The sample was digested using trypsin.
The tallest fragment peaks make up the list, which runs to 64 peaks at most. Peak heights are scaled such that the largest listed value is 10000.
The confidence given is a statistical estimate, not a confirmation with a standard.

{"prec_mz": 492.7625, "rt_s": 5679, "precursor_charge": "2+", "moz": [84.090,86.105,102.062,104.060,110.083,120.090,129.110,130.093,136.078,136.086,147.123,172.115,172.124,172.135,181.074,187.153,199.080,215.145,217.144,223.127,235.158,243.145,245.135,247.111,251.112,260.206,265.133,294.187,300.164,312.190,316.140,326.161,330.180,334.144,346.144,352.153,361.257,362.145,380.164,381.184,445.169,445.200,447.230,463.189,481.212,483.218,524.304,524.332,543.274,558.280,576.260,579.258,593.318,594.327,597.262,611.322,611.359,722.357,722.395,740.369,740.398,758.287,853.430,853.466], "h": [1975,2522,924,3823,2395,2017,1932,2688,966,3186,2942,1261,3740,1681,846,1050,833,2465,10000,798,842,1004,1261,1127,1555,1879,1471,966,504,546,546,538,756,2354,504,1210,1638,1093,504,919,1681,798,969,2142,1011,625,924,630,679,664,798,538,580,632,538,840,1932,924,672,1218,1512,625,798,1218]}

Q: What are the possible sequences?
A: MLESYTLK
Posterior probability: 99%

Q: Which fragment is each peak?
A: 260.21 [y2], 361.26 [y3], 524.30 [y4], 611.32 [y5], 740.37 [y6], 853.47 [y7], 245.14 [b2], 593.32 [y5-H2O], 594.33 [y5-NH3], 722.36 [y6-H2O], 217.14 [a2], 334.14 [int. SYT-H2O], 352.15 [int. SYT], 136.08 [immonium Y]

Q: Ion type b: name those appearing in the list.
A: b2.

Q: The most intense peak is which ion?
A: m/z 217.144 = a2; the first 2 residues (ML), charge 1+, minus CO.

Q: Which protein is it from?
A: Uncharacterized protein HP0394 (HP0394, Q9ZIQ7, Helicobacter pylori), residues 1 to 8; number of other genes with the same peptide: 1.

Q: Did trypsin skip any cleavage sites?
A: Missed cleavages: none.